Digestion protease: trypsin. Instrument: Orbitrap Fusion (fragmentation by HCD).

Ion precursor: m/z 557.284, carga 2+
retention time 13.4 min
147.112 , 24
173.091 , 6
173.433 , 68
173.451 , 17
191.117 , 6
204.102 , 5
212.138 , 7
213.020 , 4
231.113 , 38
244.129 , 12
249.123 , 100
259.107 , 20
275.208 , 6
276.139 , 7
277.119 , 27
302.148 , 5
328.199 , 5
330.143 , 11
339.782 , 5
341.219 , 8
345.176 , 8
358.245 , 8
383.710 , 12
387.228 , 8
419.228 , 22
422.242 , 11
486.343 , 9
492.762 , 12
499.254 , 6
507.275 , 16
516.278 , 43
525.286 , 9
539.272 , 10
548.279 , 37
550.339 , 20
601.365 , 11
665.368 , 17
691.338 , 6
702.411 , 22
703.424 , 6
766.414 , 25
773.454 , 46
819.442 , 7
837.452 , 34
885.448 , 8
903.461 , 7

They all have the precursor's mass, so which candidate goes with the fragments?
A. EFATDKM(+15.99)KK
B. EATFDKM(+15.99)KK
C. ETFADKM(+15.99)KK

A

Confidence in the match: 0.99
Peak assignments: a2 at 249.12, y7-CH4SO at 773.45, prec-H2O++ at 548.28, y7 at 837.45, b2 at 277.12, y6 at 766.41, y1 at 147.11, y6-CH4SO at 702.41, y7++ at 419.23, b2-H2O at 259.11, y4 at 550.34, y5 at 665.37, y8++ at 492.76, int. DK at 244.13, y6++ at 383.71, y3 at 422.24, y5-CH4SO at 601.37, b3-H2O at 330.14, y4-CH4SO at 486.34, prec-CH4SO++ at 525.29, y7-CH4SO++ at 387.23, y3-CH4SO at 358.25, int. TDK at 345.18, b8-CH4SO at 903.46, int. KM(+15.99) at 276.14, y7-H2O at 819.44, int. AT at 173.09, y2 at 275.21